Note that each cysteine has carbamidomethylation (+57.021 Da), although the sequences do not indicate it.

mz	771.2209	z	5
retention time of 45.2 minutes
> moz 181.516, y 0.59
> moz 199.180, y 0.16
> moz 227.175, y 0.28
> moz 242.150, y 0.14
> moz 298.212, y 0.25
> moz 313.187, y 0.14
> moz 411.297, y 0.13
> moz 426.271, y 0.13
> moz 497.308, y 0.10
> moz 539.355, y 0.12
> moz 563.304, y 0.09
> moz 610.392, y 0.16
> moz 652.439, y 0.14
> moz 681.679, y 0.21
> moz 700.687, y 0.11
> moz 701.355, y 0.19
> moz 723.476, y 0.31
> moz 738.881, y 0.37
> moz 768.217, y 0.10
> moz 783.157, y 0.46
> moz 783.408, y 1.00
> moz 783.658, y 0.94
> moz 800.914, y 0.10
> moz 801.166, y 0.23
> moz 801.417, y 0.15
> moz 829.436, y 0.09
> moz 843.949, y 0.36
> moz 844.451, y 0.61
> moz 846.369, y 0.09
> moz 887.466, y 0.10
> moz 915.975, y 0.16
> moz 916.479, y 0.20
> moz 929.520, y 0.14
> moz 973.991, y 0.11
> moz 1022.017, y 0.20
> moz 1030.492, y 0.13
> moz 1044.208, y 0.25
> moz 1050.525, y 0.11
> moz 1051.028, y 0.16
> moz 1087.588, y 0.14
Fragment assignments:
| m/z | ion |
|---|---|
| 844.451 | y15++ M+1 |
| 738.881 | y13++ |
| 843.949 | y15++ |
| 723.476 | b7+ |
| 227.175 | b2+ |
| 298.212 | b3+ |
| 681.679 | y19+++ |
| 916.479 | y17++ M+1 |
| 1022.017 | y19++ |
| 199.180 | a2+ |
| 1051.028 | y20++ M+1 |
| 915.975 | y17++ |
| 313.187 | internal ALQ |
| 652.439 | b6+ |
| 426.271 | internal LALQ |
| 411.297 | b4+ |
| 1030.492 | y9+ |
| 539.355 | b5+ |
| 1050.525 | y20++ |
| 700.687 | y20+++ |
| 887.466 | y16++ |
| 846.369 | y7+ |
Possible identities:
- LLALQLAPPPRTPPSVTGPDGSPLPLHVLAHQMSMGR (90%)
Elemental formula: C172H283N49O47S2
Calculated monoisotopic mass: 3851.0702 Da
Backbone bonds with an ion: 14 of 36
Neutral mass: 3851.068 Da
Residues whose order the peaks leave open: P8-T17, P19-D20, P23-L24, P25-V28, L29-A30, H31-R37

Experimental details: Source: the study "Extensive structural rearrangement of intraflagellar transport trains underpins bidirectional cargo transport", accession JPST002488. The sample comes from Chlamydomonas reinhardtii. Conditions of this sample: strain: CC-4422 (dhc1b-3, mt+); genotype: dhc1b-3 temperature-sensitive dynein-2 heavy chain mutant; material: cilia; treatment: 34 °C for 10 hours, in situ DSSO cross-linking; medium: Tris-acetate-phosphate (TAP); extract: DSSO cross-linked peptides, size exclusion chromatography fraction; fraction: SEC B2. Proteolytic enzyme: trypsin. Instrument = Orbitrap Eclipse.